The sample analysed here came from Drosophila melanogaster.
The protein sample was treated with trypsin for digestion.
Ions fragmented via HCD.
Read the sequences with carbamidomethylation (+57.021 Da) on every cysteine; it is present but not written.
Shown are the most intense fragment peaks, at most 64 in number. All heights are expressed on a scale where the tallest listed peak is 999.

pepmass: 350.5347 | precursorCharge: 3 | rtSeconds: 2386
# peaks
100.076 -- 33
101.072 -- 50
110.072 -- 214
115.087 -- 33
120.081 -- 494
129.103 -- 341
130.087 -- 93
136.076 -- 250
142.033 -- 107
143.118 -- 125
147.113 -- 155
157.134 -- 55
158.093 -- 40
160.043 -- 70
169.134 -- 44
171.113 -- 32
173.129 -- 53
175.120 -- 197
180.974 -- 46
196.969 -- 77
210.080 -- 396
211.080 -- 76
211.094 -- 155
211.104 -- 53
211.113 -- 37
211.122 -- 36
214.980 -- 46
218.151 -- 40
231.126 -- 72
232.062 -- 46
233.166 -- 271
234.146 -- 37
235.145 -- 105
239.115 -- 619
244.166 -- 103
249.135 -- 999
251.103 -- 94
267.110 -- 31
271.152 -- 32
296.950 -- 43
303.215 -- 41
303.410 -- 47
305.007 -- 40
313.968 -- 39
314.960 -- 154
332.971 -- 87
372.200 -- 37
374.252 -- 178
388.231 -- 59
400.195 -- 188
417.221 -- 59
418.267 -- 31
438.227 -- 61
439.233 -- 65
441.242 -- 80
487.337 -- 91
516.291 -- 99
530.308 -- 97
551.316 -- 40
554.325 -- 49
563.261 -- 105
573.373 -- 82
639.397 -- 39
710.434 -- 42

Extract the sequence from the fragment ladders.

Precursor at m/z 350.5347 and 3+, hence neutral mass 1048.582 Da.

y series (read from the C-terminus; start 19.018, water plus a proton):
y1 175.120: +156.102 = R
y2 303.215: +128.095 = K
y3 374.252: +71.037 = A
y4 487.337: +113.085 = L/I
Gap between the last y ion and the whole peptide (MH+): 562.25 = a gap, left open

With a proton (1.007) as the starting point, the b ladder from the N-terminus reads:
b2 271.152: +270.145 = a mass that would fit N + R
b3 400.195: +129.043 = E
b4 563.261: +163.066 = Y

So far the sequence reads <270.145>EYLAKR, with masses in place of the unread parts. Each L may be isoleucine.

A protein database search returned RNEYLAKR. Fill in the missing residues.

RN weighs 270.144, for the gap of 270.145.
The whole peptide comes to 1048.578 Da, against 1048.582 measured.

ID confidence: 0.99
Peak labels:
136.076	imm(Y)
158.093	y1-NH3
175.120	y1
271.152	b2
303.215	y2
372.200	a3
374.252	y3
400.195	b3
487.337	y4
563.261	b4